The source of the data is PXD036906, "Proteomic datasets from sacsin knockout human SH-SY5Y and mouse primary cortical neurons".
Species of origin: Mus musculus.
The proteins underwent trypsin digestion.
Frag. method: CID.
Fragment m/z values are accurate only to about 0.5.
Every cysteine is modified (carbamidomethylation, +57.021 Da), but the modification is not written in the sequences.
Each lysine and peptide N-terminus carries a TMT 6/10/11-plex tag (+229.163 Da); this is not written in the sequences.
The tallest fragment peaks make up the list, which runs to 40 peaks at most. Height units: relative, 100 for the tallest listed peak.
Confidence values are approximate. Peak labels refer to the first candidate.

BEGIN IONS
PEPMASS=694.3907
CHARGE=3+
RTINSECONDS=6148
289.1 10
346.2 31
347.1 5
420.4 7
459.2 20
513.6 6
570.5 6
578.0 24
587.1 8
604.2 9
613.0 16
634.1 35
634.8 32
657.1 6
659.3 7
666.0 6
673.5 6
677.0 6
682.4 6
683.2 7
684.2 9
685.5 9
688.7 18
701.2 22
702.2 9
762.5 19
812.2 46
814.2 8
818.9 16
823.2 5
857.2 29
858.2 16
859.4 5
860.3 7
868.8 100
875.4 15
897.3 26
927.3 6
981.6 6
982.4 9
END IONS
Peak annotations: {"289.1": "y2 +NR", "346.2": "y3 +G", "459.2": "y4 +I", "587.1": "y5 +Q", "701.2": "y6 +N", "814.2": "y7 +I", "927.3": "y8 +L", "613.0": "y11 2+ +PAE", "657.1": "b4", "857.2": "b6 +SL", "578.0": "b9 2+ +PAE", "634.1": "b10 2+ +L", "812.2": "b13 2+ +INQ", "868.8": "b14 2+ +I", "897.3": "b15 2+ +G", "683.2": "y6-H2O", "684.2": "y6-NH3", "604.2": "y11-NH3 2+ or y11-H2O 2+", "702.2": "y6 M+1", "858.2": "b6 M+1"}
Call: QDLASLPAELINQIGNR - 99%
Elemental formula: C87[13C]4H154N25[15N]O29; Monoisotopic mass: 2080.1480 Da; Precursor error: +1.1 ppm; Source protein: Nucleus accumbens-associated protein 1 (Nacc1, Q7TSZ8); Residues: 324-340; Taxon: Mus musculus; Measured neutral mass: 2080.150 Da; Stretches of unproven order: Q1-A4, S5-L6, P7-E9, N16-R17